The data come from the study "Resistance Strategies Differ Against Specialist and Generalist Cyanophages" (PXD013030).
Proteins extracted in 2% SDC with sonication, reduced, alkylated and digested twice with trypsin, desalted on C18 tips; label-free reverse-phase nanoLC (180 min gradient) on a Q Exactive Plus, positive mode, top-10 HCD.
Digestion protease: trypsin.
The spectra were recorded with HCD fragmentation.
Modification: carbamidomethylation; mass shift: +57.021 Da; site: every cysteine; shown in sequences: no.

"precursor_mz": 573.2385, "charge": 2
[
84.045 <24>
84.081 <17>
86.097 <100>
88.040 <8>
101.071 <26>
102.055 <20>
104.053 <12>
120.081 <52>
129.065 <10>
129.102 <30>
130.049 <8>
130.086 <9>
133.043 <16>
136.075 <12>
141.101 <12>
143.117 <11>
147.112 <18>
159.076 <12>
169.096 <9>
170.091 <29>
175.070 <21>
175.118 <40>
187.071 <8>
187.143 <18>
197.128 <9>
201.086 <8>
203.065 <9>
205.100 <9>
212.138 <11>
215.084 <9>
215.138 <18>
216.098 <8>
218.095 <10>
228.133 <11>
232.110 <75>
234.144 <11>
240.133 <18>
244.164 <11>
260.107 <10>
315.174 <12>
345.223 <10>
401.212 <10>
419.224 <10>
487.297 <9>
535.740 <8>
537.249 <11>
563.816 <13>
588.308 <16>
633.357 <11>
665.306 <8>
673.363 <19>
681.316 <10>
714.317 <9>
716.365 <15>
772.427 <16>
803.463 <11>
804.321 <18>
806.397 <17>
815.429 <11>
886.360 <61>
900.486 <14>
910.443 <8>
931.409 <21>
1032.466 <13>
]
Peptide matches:
#1 CVGDDNFYR (prob. 90%)
Modified residues: only the fixed ones
Formula: C48H68N14O17S
Calculated monoisotopic mass: 1144.4608 Da
Backbone bonds with an ion: 3 of 8
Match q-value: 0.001
Neutral mass: 1144.462 Da
Order not shown by the fragments: C1-V2, G3-D4, D5-Y8
Assignments:
- y1, 175.118
- y5, 714.317
- y7, 886.360
- b2, 260.107
- a1, 133.043
- a2, 232.110
- immonium D, 88.040
- immonium F, 120.081
- immonium Y, 136.075